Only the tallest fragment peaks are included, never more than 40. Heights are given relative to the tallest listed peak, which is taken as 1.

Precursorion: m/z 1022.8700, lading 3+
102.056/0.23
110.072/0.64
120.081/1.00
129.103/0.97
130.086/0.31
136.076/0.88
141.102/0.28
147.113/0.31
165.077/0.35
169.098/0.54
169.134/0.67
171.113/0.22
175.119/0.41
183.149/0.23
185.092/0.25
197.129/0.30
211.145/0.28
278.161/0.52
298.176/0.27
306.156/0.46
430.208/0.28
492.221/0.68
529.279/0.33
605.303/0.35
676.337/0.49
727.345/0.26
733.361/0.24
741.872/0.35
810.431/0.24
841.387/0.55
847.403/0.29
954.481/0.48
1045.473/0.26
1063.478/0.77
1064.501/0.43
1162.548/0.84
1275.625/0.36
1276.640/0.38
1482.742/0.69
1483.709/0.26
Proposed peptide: (ac)-HIAQLAGNSDLILPVPAFNVINGGSHAGNK
Est. probability: 0.60
Also possible: -
Measured neutral mass: 3065.588 Da
Annotation: 120.081 -> imm F, 129.103 -> y1-H2O, 1482.742 -> y15, 110.072 -> imm H, 841.387 -> y9, 954.481 -> y10, 741.872 -> y15++, 529.279 -> int. PAFNV, 130.086 -> y1-NH3, 147.113 -> y1, 430.208 -> int. PAFN, 727.345 -> y8, 733.361 -> y15-NH3++

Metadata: The sample was sourced from Homo sapiens. The sample: material: peripheral blood mononuclear cells; treatment: inflammatory stimulation plus dexamethasone; extract: cytoplasmic proteins. Digested with trypsin. These are HCD spectra.